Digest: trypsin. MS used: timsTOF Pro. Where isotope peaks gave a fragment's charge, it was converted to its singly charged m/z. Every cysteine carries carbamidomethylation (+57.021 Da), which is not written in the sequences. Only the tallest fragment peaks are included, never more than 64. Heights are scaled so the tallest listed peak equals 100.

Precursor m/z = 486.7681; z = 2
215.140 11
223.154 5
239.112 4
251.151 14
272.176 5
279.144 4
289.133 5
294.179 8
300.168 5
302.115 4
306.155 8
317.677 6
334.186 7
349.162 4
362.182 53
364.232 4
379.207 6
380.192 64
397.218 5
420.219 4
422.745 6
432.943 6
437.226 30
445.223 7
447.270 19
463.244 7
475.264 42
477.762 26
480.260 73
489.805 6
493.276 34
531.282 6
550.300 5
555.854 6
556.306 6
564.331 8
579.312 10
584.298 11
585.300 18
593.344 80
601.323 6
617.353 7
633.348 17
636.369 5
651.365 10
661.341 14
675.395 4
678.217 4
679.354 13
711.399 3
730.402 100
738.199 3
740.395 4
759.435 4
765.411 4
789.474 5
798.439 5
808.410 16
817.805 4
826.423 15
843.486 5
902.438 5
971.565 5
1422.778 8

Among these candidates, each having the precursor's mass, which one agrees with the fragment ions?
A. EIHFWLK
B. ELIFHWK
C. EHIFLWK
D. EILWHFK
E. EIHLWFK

E, peptide EIHLWFK.

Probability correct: 0.99
Ion assignments:
294.179: y2
480.260: y3
593.344: y4
730.402: y5
843.486: y6
380.192: b3
493.276: b4
679.354: b5
826.423: b6
362.182: b3-18
475.264: b4-18
661.341: b5-18
808.410: b6-18
215.140: a2
477.762: precursor-18^2+
223.154: int(IH-28)
251.151: int(IH)
272.176: int(LW-28)
300.168: int(LW)
364.232: int(IHL)
437.226: int(HLW)
584.298: int(HLWF)